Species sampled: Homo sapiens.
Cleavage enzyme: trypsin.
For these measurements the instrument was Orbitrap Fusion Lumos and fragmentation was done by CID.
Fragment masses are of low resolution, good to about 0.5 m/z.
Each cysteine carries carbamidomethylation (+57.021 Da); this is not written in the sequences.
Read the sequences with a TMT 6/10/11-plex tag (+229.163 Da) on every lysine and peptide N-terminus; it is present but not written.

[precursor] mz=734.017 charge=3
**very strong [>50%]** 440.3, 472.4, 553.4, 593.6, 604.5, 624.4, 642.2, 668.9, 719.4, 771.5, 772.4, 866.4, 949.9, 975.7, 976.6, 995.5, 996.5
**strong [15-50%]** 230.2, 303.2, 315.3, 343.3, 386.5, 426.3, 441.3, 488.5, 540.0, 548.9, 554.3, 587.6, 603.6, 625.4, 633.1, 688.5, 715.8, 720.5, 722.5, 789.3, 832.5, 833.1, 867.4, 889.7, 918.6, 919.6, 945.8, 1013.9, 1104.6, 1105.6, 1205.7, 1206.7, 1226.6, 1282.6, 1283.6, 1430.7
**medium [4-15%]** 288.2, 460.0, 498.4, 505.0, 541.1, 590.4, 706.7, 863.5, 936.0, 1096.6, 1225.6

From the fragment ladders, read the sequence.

The precursor, m/z 734.017 with charge state 3+, has neutral mass 2199.029 Da.

Beginning at water plus a proton (19.018), read the y ions from the C-terminus:
y2 303.2: +284.2 = a gap (could be F + H, or H + M(+15.99), or Q + R, in either order)
y3 440.3: +137.1 = H
y4 553.4: +113.1 = L/I
y5 624.4: +71.0 = A
y6 771.5: +147.1 = F
y7 918.6: +147.1 = F
y8 975.7: +57.1 = G
y9 1104.6: +128.9 = E
y10 1205.7: +101.1 = T
Difference between MH+ and the last y ion: 994.3 = residues left unassigned

From a start of one proton (1.007), the b ions read from the N-terminal end:
b? 590.4: +589.4 = residues left unassigned
b? 719.4: +129.0 = E
b? 866.4: +147.0 = F
b? 995.5: +129.1 = E
b? 1096.6: +101.1 = T
b? 1225.6: +129.0 = E
b? 1282.6: +57.0 = G

What the steps support is (589.4 Da)EFETEGFFALH(284.2 Da); they leave the rest open. L is written for L/I.

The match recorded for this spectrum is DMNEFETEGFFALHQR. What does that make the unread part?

Gap 589.4 -> [TMT6plex]-DMN (589.273)
Gap 284.2 -> QR (284.160)
Whole peptide: calculated 2199.026 Da, measured 2199.029.

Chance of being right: 99%
Assignments: 719.4 -> b4, 771.5 -> y6, 995.5 -> b6, 975.7 -> y8, 624.4 -> y5, 553.4 -> y4, 440.3 -> y3, 604.5 -> b8-H2O^2, 642.2 -> b9^2, 996.5 -> b6 iso1, 772.4 -> y6 iso1, 866.4 -> b5, 603.6 -> y10^2, 488.5 -> y8^2, 625.4 -> y5 iso1, 867.4 -> b5 iso1, 1013.9 -> b15^2, 720.5 -> b4 iso1, 633.1 -> b9-H2O^2, 303.2 -> y2, 1282.6 -> b9, 548.9 -> b7^2, 919.6 -> y15-H2O^2, 918.6 -> y7, 441.3 -> y3 iso1, 554.3 -> y4 iso1, 1205.7 -> y10, 789.3 -> b11^2, 1104.6 -> y9, 386.5 -> y6^2, 590.4 -> b3, 498.4 -> b6^2, 1225.6 -> b8, 1096.6 -> b7, 460.0 -> y7^2